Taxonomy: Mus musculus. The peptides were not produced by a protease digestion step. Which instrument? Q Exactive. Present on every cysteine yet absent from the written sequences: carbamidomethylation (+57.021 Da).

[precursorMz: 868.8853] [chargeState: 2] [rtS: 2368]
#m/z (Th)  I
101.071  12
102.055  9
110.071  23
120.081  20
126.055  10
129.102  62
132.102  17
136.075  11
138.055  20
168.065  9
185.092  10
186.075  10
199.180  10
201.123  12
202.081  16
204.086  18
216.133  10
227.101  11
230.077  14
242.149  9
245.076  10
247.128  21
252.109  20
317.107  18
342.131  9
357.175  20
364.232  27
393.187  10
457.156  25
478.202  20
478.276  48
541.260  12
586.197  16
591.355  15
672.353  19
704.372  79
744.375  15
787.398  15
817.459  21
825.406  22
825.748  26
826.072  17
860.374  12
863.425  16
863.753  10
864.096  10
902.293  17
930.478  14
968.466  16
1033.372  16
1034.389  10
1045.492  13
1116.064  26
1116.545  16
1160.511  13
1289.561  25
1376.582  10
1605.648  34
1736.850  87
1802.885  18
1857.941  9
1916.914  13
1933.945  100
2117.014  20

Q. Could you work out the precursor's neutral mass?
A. 1735.756 Da, from (m/z − 1.00728) × 2.

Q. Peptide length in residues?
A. It has 15 residues.

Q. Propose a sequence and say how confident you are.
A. IIHNPEPEDDESNDL - 0.99

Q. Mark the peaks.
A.
132.102  y1
247.128  y2
364.232  b3
478.276  b4
704.372  b6
930.478  b8
1045.492  b9
1160.511  b10
1289.561  b11
1376.582  b12
1605.648  b14
199.180  a2
860.374  p-NH3 2+
317.107  int(SND)
342.131  int(PED)
457.156  int(PEDD)
478.202  int(HNPE)
586.197  int(PEDDE)
102.055  imm E
110.071  imm H